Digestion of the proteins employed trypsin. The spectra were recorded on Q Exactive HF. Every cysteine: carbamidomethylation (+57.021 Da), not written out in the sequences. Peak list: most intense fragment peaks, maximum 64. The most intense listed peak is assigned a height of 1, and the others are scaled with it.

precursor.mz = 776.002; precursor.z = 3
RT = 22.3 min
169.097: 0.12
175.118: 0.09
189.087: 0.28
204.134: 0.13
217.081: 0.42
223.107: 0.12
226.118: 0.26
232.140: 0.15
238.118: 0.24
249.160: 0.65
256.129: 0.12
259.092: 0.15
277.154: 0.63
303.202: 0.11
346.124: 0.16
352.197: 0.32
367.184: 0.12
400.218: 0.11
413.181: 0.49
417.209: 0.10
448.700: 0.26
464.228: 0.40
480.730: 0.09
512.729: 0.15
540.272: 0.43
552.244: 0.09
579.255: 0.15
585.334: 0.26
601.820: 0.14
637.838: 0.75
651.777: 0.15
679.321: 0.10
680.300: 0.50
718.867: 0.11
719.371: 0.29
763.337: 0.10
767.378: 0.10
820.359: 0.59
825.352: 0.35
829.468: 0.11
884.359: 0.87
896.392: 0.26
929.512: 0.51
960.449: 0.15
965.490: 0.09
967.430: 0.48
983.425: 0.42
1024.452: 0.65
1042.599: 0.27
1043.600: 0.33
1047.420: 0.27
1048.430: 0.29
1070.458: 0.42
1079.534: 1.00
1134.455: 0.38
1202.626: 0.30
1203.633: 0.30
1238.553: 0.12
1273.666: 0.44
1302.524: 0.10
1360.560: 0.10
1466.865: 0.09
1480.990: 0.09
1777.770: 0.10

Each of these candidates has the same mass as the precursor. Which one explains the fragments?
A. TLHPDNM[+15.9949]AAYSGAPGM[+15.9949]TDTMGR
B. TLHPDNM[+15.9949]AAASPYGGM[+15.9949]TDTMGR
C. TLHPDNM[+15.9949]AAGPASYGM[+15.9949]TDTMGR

It's C: TLHPDNM[+15.9949]AAGPASYGM[+15.9949]TDTMGR.

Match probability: 99%
Peak annotations:
y1 +R 175.118
y2 +G 232.140
y4 +TM 464.228
y5 +D 579.255
y6 +T 680.300
y8 +GM[+15.9949] 884.359
y9 +Y 1047.420
y10 +S 1134.455
y12++ +PA 651.777
b3 +TLH 352.197
b7 825.352
b7++ 413.181
b8 +A 896.392
b8++ 448.700
b9 +A 967.430
b10 +G 1024.452
b10++ 512.729
y7-CH4SO 763.337
y8-CH4SO 820.359
y9-CH4SO 983.425
y10-CH4SO 1070.458
y12-CH4SO 1238.553
b10-CH4SO 960.449
b11-H2O++ 552.244
int AGP 226.118
int PAS-H2O 238.118
int PAS 256.129
y9 M+1 1048.430